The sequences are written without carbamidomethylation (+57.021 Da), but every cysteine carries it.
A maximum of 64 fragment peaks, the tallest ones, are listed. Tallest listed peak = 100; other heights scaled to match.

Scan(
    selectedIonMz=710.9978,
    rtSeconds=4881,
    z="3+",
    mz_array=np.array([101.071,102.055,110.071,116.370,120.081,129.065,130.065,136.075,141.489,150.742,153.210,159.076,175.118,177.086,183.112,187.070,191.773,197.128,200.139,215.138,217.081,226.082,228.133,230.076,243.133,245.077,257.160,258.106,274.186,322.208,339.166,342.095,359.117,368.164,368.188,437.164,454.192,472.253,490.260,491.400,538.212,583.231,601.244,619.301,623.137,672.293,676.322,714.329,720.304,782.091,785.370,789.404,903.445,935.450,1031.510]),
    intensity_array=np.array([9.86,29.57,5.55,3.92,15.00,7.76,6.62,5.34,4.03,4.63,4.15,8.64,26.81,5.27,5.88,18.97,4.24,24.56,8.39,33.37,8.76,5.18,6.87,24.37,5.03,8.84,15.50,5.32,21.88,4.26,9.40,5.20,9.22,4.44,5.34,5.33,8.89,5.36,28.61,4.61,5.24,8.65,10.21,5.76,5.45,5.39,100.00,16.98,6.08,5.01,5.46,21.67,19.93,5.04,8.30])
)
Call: EINDEIADAEQNLGESEVR
Match probability: 99%
Chemical formula: C86H139N25O38; Theoretical neutral mass: 2129.9713 Da; Precursor error: +0.1 ppm; Explained intensity: 75%; From protein: 26S proteasome non-ATPase regulatory subunit 6 (bma-rpn-7, A0A0J9Y1C6); Stretches of unproven order: E1-I2, N3-E5, D8-E10, S16-E17
Peak identities: 175.118: y1 | 274.186: y2 | 490.260: y4 | 619.301: y5 | 676.322: y6 | 789.404: y7 | 903.445: y8 | 1031.510: y9 | 243.133: b2 | 601.244: b5 | 714.329: b6 | 785.370: b7 | 257.160: y2-NH3 | 472.253: y4-H2O | 339.166: b3-H2O | 454.192: b4-H2O | 583.231: b5-H2O | 102.055: a1 | 215.138: a2 | 159.076: int AD-CO | 187.070: int AD | 200.139: int IN-CO | 217.081: int ES | 228.133: int IN | 230.076: int ND | 245.077: int DE | 258.106: int EQ | 359.117: int NDE | 101.071: imm(Q)

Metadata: The specimen is from Brugia malayi. Experimental condition: material: whole worms; time: adult female; treatment: PNGase F deglycosylation in 18O water; extract: total tryptic peptides (no enrichment). Proteins were digested with trypsin. Run on Q Exactive, fragmented with HCD.